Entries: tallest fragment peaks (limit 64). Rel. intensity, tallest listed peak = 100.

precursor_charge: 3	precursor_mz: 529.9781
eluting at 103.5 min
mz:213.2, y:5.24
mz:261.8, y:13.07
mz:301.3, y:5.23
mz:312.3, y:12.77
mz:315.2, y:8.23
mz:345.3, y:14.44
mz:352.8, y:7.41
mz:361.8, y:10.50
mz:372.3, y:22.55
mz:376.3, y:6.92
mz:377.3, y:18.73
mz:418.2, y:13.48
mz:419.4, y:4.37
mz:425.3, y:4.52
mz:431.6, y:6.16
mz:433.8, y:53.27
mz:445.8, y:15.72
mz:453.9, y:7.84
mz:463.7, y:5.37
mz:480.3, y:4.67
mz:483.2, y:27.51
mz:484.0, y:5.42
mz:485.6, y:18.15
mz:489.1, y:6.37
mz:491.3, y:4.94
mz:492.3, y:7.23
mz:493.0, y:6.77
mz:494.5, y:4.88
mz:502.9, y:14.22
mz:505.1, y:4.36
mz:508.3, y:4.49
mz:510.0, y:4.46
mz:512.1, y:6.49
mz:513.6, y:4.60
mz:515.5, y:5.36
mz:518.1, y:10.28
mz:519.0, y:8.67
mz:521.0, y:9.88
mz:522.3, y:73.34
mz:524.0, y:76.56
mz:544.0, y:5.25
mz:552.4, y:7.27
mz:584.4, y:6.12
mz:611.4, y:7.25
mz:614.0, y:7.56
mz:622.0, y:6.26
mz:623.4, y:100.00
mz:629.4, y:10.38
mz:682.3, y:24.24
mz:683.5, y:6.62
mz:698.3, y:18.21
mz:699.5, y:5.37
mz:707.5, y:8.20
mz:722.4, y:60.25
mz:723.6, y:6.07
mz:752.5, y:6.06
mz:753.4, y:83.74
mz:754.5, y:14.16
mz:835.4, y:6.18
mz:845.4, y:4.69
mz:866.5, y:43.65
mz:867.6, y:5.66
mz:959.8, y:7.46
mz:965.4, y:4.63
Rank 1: (+229.16)-YFAAAIVTPHLR
Match confidence: 99%
Mods: a TMT 6/10/11-plex tag on the N-terminus | Theoretical neutral mass: 1586.9136 Da | Precursor error: -0.7 ppm | Explained intensity: 70% | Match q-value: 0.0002 | Protein: Eukaryotic translation initiation factor 2A (PAPYR_1097, A0ABQ8UXZ4) | Location: 464-475 | Organism: Paratrimastix pyriformis | Order not fixed by the main ion series: Y1-A3, H10-L11
Annotated peaks: {"y3": 425.3, "y4": 522.3, "y4 2+": 261.8, "y5": 623.4, "y5 2+": 312.3, "y6": 722.4, "y6 2+": 361.8, "y7": 835.4, "y7 2+": 418.2, "y8 2+": 453.9, "b3": 611.4, "b4": 682.3, "b5": 753.4, "b5 2+": 377.3, "b6": 866.5, "b6 2+": 433.8, "b7 2+": 483.2, "b11 2+": 707.5, "b11-H2O 2+": 698.3, "prec-H2O 3+": 524.0, "b4 M+1": 683.5, "y6 M+1": 723.6, "b5 M+1": 754.5, "b6 M+1": 867.6}

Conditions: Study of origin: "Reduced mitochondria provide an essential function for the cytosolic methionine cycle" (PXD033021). The specimen is from Paratrimastix pyriformis. The peptides result from digestion with trypsin. Spectra were acquired by CID fragmentation; the instrument was Orbitrap Fusion. Fragments were measured at unit resolution, so match them within 0.5 m/z.